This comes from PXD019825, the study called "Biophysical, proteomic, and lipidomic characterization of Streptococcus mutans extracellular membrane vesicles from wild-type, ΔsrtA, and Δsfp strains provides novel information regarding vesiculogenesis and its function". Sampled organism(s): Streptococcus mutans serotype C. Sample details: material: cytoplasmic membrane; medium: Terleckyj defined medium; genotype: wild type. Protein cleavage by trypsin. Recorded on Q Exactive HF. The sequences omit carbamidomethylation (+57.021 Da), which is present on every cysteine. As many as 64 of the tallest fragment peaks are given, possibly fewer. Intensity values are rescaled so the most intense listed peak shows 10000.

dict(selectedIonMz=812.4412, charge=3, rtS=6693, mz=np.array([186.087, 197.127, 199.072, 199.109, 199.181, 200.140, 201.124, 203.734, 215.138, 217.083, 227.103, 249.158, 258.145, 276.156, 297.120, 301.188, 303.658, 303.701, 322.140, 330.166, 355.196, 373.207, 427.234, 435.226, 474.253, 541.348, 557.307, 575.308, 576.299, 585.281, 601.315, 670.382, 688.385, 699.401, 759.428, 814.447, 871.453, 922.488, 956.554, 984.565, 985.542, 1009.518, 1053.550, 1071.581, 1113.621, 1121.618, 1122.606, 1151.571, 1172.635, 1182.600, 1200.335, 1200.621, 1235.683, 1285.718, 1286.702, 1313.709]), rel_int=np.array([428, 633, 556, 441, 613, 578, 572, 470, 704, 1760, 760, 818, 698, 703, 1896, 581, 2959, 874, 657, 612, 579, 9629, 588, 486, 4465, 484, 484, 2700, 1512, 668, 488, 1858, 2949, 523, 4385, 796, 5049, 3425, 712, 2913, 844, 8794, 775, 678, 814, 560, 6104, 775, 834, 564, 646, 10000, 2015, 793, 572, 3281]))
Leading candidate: IRSLAEGSGLSEIISYALTTPEK
Estimated probability: 99%
Mods: none
Molecular formula: C107H179N27O37
Theoretical neutral mass: 2434.2955 Da
Error: +2.6 ppm
Share of listed intensity explained: 83%
Bonds covered: 16 of 22
Protein: Phenylalanine--tRNA ligase beta subunit (pheT, A0AAX1K3I1)
Position in protein: 503-525
Organism: Streptococcus mutans
Measured neutral mass: 2434.302 Da
Order not fixed by the main ion series: I1-A5, G7-S8, E22-K23
Fragment ions: 197.127 (internal LT-H2O), 199.072 (internal SE-H2O), 199.109 (internal TP), 201.124 (internal SL), 215.138 (internal LT), 217.083 (internal SE), 227.103 (internal PE), 258.145 (y2-H2O), 276.156 (y2), 322.140 (internal SYA), 330.166 (internal LSE), 355.196 (y3-H2O), 373.207 (y3), 427.234 (b9-H2O²⁺), 435.226 (internal ISYA), 474.253 (y4), 541.348 (b5), 575.308 (y5), 670.382 (b6), 688.385 (y6), 759.428 (y7), 814.447 (b8), 871.453 (b9), 922.488 (y8), 956.554 (a10), 984.565 (b10), 1009.518 (y9), 1053.550 (b11-H2O), 1071.581 (b11), 1122.606 (y10), 1172.635 (a12), 1182.600 (b12-H2O), 1200.621 (b12), 1235.683 (y11), 1285.718 (a13), 1313.709 (b13)